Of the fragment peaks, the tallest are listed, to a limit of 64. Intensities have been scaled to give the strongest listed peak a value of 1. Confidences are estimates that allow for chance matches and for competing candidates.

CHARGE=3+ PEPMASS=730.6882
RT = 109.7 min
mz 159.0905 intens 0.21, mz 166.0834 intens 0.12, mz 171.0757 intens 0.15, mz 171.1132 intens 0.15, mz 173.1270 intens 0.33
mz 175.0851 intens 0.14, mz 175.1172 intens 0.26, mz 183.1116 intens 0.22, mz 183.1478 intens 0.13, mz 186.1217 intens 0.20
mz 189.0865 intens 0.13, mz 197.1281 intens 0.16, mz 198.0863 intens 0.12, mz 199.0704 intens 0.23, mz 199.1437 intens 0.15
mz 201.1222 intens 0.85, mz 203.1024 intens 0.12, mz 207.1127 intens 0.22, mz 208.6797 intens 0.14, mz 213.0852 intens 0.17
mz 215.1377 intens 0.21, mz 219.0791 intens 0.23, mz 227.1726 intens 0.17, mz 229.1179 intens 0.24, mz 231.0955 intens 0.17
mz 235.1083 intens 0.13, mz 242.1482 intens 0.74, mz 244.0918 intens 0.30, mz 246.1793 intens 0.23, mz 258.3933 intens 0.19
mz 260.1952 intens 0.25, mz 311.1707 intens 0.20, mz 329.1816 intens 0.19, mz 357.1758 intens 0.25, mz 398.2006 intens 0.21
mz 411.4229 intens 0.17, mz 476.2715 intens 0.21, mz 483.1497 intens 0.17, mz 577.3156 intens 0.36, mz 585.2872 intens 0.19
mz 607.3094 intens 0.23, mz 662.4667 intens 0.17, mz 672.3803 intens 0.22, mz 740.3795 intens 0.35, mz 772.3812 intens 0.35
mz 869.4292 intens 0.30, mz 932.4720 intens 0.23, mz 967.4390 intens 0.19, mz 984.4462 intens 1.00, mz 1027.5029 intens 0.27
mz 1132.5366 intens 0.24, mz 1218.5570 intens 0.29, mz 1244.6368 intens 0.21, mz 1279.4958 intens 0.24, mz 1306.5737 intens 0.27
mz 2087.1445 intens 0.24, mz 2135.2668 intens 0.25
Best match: LQSSIQDLSSFDEYTTEVK [high]
PTMs: none
Formula: C95H148N22O37
Theoretical neutral mass: 2189.0376 Da
Error: +2.4 ppm
Matched intensity: 35%
Organism: Mytilus edulis
Matched peaks:
  242.1482 b2
  246.1793 y2
  311.1707 b3-H2O
  329.1816 b3
  357.1758 internal IQD
  398.2006 b4-H2O
  476.2715 y4
  577.3156 y5
  740.3795 y6
  772.3812 b7
  869.4292 y7
  967.4390 y8-NH3
  984.4462 y8
  1218.5570 y10

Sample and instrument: organism=Mytilus edulis. The sample: material: digestive gland mitochondria; extract: phosphoprotein enrichment; treatment: normoxic control. The peptides come from proteins digested with trypsin. The instrument was Q Exactive.